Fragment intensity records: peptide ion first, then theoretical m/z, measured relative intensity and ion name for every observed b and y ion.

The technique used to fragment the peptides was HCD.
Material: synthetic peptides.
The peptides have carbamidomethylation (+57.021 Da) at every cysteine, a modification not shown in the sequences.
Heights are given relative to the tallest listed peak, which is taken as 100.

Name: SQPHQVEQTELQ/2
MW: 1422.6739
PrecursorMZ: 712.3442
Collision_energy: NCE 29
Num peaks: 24
147.076 100 y1
216.098 22 b2
260.160 76 y2
313.151 1 b3
389.203 3 y3
403.693 2 b7 2+
450.210 6 b4
467.723 8 b8 2+
490.251 5 y4
518.246 14 b9 2+
578.268 16 b5
582.768 17 b10 2+
604.799 1 y10 2+
618.309 2 y5
639.310 5 b11 2+
677.337 24 b6
747.352 1 y6
806.379 18 b7
934.438 20 b8
974.479 1 y8
1035.485 11 b9
1164.528 50 b10
1208.591 7 y10
1277.612 27 b11

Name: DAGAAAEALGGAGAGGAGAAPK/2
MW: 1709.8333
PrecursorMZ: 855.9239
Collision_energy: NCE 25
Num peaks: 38
147.113 2 y1
187.071 1 b2
244.093 8 b3
244.166 37 y2
315.130 14 b4
315.203 12 y3
386.167 20 b5
386.240 2 y4
443.261 7 y5
457.204 19 b6
514.298 2 y6
563.304 1 y15 2+
571.320 5 y7
586.247 21 b7
627.826 1 y16 2+
628.341 17 y8
657.284 36 b8
663.344 2 y17 2+
698.863 2 y18 2+
699.378 10 y9
734.381 1 y19 2+
756.400 37 y10
762.892 1 y20 2+
770.368 26 b9
884.458 39 y12
941.480 100 y13
955.448 9 b12
1012.469 3 b13
1054.564 36 y14
1083.506 4 b14
1125.601 27 y15
1140.528 1 b15
1197.549 1 b16
1254.644 18 y16
1268.587 2 b17
1325.681 14 y17
1396.718 7 y18
1467.682 6 b20

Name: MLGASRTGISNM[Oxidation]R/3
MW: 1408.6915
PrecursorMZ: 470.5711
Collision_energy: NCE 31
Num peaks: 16
175.119 3 y1
245.132 7 b2
302.153 1 b3
322.154 1 y2
373.190 1 b4
436.197 1 y3
487.758 1 b10 2+
519.261 3 y9 2+
523.229 1 y4
554.780 5 y10 2+
583.291 100 y11 2+
636.313 1 y5
639.833 37 y12 2+
693.335 1 y6
774.393 1 b8
794.383 1 y7

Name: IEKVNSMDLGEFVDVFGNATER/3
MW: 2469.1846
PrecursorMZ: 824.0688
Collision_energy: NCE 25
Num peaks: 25
175.119 7 y1
243.134 9 b2
304.162 4 y2
405.209 13 y3
447.227 5 y8 2+
476.246 9 y4
554.275 11 y10 2+
590.289 16 y5
608.798 30 b11 2+
627.809 6 y11 2+
647.311 79 y6
682.332 14 b12 2+
731.866 14 b13 2+
789.379 25 b14 2+
794.379 100 y7
838.914 11 b15 2+
893.448 23 y8
912.448 9 b16 2+
917.440 16 b8
1008.474 73 y9
1030.524 21 b9
1087.545 8 b10
1107.543 27 y10
1216.588 30 b11
1363.656 13 b12

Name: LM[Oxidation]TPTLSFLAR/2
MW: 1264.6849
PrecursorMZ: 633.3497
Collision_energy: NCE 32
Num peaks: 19
175.119 8 y1
246.156 3 y2
261.127 47 b2
359.240 3 y3
362.174 18 b3
452.766 13 y8 2+
459.227 1 b4
503.290 5 y9 2+
506.309 6 y4
560.275 1 b5
576.808 1 y10 2+
593.341 23 y5
673.359 1 b6
706.425 11 y6
760.391 2 b7
807.472 13 y7
904.525 100 y8
1005.573 59 y9
1152.608 1 y10

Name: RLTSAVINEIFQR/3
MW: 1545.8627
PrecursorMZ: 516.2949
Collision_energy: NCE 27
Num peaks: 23
175.119 5 y1
225.627 1 y3 2+
282.169 1 y4 2+
303.178 6 y2
314.692 3 b6 2+
371.235 3 b7 2+
371.240 3 b3
403.711 2 y6 2+
428.256 2 b8 2+
450.246 52 y3
458.272 2 b4
460.253 3 y7 2+
492.777 10 b9 2+
529.309 33 b5
563.330 33 y4
628.378 100 b6
692.373 19 y5
741.462 28 b7
806.416 42 y6
855.505 8 b8
919.500 7 y7
984.547 12 b9
1097.631 1 b10

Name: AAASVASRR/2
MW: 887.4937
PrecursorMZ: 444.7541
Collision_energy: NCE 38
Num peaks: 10
143.081 26 b2
175.119 100 y1
214.119 7 b3
294.682 5 y5 2+
373.717 10 y7 2+
409.236 9 y8 2+
418.252 6 y3
489.289 12 y4
588.358 6 y5
675.390 6 y6

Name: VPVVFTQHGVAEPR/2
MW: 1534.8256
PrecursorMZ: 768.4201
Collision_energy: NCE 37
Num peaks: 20
175.119 32 y1
197.128 100 b2
272.172 87 y2
296.197 71 b3
383.204 9 y7 2+
395.265 14 b4
401.214 7 y3
472.251 12 y4
497.757 7 y9 2+
571.291 17 y10 2+
620.825 5 y11 2+
628.341 47 y6
718.886 6 y13 2+
765.400 54 y7
893.459 18 y8
994.506 51 y9
1141.575 67 y10
1240.643 34 y11
1339.712 19 y12
1436.765 6 y13

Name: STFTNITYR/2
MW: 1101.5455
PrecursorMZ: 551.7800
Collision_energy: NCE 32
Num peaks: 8
175.119 23 y1
189.087 16 b2
338.182 12 y2
439.230 32 y3
552.314 100 y4
666.357 52 y5
767.405 75 y6
914.473 60 y7

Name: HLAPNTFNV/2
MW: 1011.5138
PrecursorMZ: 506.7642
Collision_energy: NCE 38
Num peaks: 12
118.086 17 y1
210.124 2 b4 2+
232.129 28 y2
251.150 85 b2
267.145 6 b5 2+
317.669 4 b6 2+
322.187 100 b3
419.240 6 b4
533.283 51 b5
634.331 40 b6
781.399 5 b7
895.442 2 b8

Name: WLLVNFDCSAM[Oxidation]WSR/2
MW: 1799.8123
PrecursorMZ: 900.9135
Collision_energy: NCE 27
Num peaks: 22
175.119 6 y1
262.151 11 y2
300.171 100 b2
413.255 72 b3
448.230 14 y3
512.323 15 b4
595.266 9 y4
626.366 6 b5
645.255 8 y10 2+
666.303 8 y5
694.790 5 y11 2+
751.332 17 y12 2+
753.335 11 y6
773.434 5 b6
807.874 4 y13 2+
888.461 1 b7
913.365 28 y7
1028.392 49 y8
1175.461 38 y9
1289.504 86 y10
1388.572 36 y11
1501.656 22 y12

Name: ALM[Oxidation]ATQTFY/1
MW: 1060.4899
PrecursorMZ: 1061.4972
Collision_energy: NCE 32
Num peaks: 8
182.081 5 y1
185.128 11 b2
329.150 9 y2
332.164 100 b3
403.201 50 b4
504.249 36 b5
632.307 12 b6
733.355 18 b7

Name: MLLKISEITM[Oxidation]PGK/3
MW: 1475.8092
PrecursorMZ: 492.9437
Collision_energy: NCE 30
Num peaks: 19
147.113 33 y1
204.134 9 y2
245.132 32 b2
275.139 7 y5 2+
301.187 100 y3
358.216 4 b3
448.222 26 y4
549.270 62 y5
560.308 43 y10 2+
599.395 5 b5
616.850 54 y11 2+
662.354 26 y6
673.392 30 y12 2+
686.427 4 b6
791.397 12 y7
815.470 26 b7
878.429 48 y8
991.513 50 y9
1119.608 5 y10

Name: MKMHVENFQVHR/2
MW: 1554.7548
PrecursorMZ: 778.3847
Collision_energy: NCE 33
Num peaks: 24
175.119 32 y1
260.143 13 b2
312.178 16 y2
391.183 15 b3
411.246 8 y3
514.767 3 y8 2+
528.242 19 b4
539.305 8 y4
583.297 71 y9 2+
627.311 15 b5
648.817 33 y10 2+
686.373 12 y5
712.864 16 y11 2+
756.353 5 b6
800.416 32 y6
870.396 2 b7
929.459 100 y7
1017.464 3 b8
1028.527 80 y8
1145.523 3 b9
1165.586 43 y9
1244.591 4 b10
1296.627 24 y10
1381.650 5 b11